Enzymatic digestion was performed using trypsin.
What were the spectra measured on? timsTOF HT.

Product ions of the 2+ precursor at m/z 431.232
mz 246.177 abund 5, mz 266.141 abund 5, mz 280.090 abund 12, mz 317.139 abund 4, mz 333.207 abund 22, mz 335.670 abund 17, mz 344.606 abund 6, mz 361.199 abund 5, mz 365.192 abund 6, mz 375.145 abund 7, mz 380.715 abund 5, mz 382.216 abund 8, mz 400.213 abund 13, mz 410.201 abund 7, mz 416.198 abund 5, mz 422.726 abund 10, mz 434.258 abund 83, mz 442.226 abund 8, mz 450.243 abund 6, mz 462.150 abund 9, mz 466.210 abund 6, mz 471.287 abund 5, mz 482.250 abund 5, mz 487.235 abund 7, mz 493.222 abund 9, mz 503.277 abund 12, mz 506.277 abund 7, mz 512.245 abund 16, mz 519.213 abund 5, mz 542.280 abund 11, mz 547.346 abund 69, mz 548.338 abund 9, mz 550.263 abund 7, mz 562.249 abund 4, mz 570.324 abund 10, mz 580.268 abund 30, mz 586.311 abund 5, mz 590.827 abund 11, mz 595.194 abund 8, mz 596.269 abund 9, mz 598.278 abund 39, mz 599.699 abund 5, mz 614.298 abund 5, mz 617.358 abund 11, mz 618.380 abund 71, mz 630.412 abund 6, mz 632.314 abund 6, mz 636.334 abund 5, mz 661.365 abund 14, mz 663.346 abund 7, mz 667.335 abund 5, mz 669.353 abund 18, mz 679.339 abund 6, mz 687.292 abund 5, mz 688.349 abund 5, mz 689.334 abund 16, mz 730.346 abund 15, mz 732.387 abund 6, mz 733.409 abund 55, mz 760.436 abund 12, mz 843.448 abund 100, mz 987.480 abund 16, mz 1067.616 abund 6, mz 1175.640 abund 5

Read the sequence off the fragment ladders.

Precursor at m/z 431.232 and 2+, hence neutral mass 860.449 Da.

With water plus a proton (19.018) as the starting point, the y ladder from the C-terminus reads:
y2 246.177: +227.159 = a gap that may be K + V (this step gives no order)
y3 333.207: +87.030 = S
y4 434.258: +101.051 = T
y5 547.346: +113.088 = L/I
y6 618.380: +71.034 = A
y7 733.409: +115.029 = D
From the final y ion to the full peptide (MH+): 128.05 = Q

The steps fix QDALTS[gap 227.159], where a mass stands for residues that they leave open. Each L may be isoleucine.

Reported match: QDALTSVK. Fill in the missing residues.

Gap 227.159 -> VK (227.163)
The whole peptide comes to 860.460 Da, against 860.449 measured.

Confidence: confident, 99%
Labelled peaks: 246.177 [y2]; 333.207 [y3]; 434.258 [y4]; 547.346 [y5]; 618.380 [y6]; 733.409 [y7]; 410.201 [b4-H2O]; 512.245 [b5-NH3]; 598.278 [b6-H2O]; 422.726 [precursor-NH3 2+]